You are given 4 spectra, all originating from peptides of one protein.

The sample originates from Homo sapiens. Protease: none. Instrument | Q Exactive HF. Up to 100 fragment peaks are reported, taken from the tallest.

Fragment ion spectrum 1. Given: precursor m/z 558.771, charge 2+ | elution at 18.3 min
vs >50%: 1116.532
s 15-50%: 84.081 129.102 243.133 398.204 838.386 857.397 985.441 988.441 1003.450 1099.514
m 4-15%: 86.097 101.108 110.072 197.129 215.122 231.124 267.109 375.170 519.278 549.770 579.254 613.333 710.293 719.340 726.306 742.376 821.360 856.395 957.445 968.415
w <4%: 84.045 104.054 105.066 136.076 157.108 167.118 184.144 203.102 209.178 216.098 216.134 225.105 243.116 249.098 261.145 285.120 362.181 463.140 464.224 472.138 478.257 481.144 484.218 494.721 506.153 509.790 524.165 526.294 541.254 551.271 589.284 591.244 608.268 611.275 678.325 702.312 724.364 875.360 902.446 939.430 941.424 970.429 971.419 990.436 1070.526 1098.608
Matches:
- KMDESKHEI: 99%
Ion assignments:
- 84.045: imm E-18
- 84.081: imm K-17
- 86.097: imm L/I
- 101.108: a1
- 104.054: imm M
- 110.072: imm H
- 243.116: b2-17
- 243.133: y2-18
- 261.145: y2
- 375.170: b3
- 398.204: y3
- 484.218: b8-18(2+)
- 494.721: y8(2+)
- 526.294: y4
- 549.770: prec-18(2+)
- 591.244: b5
- 613.333: y5
- 702.312: b6-17
- 719.340: b6
- 724.364: y6-18
- 742.376: y6
- 838.386: b7-18
- 856.395: b7
- 857.397: y7
- 957.445: a8
- 968.415: b8-17
- 970.429: y8-18
- 971.419: y8-17
- 985.441: b8
- 988.441: y8
- 1116.532: prec

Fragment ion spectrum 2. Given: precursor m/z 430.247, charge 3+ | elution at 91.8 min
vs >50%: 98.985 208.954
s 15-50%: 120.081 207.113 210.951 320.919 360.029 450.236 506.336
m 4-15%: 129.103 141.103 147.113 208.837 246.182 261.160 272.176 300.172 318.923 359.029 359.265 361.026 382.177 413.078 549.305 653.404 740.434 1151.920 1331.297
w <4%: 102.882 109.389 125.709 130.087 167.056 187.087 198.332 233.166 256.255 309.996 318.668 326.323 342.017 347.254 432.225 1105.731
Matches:
- KTYGVSFFLVK: 99%
Ion assignments:
- 120.081: imm F
- 129.103: y1-18
- 130.087: y1-17
- 147.113: y1
- 246.182: y2
- 318.668: b6(2+)
- 359.265: y3
- 382.177: int. SFF
- 432.225: b4-18
- 450.236: b4
- 506.336: y4
- 549.305: b5
- 653.404: y5
- 740.434: y6

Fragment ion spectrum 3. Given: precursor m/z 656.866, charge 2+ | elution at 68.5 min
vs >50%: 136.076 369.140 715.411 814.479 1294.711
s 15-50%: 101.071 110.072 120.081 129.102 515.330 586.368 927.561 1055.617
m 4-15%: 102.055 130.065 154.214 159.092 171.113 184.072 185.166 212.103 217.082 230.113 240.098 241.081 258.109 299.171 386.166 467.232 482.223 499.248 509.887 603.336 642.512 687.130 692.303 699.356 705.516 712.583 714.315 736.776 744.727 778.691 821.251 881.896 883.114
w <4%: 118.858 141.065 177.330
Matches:
- QEQLVEAGRLVA: 99%
Ion assignments:
- 101.071: a1
- 102.055: imm E
- 171.113: y2-18
- 230.113: a2
- 240.098: b2-18
- 241.081: b2-17
- 258.109: b2
- 369.140: b3-17
- 386.166: b3
- 482.223: b4-17
- 499.248: b4
- 515.330: y5
- 586.368: y6
- 603.336: b11-18(2+)
- 715.411: y7
- 814.479: y8
- 927.561: y9
- 1055.617: y10

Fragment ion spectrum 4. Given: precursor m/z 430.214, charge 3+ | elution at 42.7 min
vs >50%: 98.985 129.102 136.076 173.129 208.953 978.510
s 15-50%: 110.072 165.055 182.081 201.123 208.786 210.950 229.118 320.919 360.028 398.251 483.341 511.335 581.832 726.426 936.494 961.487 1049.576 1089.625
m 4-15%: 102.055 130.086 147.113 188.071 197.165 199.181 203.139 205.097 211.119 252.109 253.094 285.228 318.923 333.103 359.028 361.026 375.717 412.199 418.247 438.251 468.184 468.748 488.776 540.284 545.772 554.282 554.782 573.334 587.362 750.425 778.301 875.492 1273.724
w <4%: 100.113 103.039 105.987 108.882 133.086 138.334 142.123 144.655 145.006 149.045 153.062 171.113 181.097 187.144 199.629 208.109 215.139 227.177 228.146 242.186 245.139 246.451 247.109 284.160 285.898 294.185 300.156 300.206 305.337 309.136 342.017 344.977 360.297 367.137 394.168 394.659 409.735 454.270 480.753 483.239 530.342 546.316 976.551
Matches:
- ARIGITNHDEY: 99%
Ion assignments:
- 102.055: imm E
- 110.072: imm H
- 136.076: imm Y
- 182.081: y1
- 199.629: b4(2+)
- 211.119: b2-17
- 228.146: b2
- 367.137: int. NHD
- 398.251: b4
- 468.184: int. TNHD
- 480.753: b9-18(2+)
- 483.341: a5
- 511.335: b5
- 545.772: b10-17(2+)
- 554.282: b10(2+)
- 726.426: b7
- 778.301: y6
- 961.487: b9-17
- 978.510: b9

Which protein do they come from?
Talin-1 (TLN1, Q9Y490).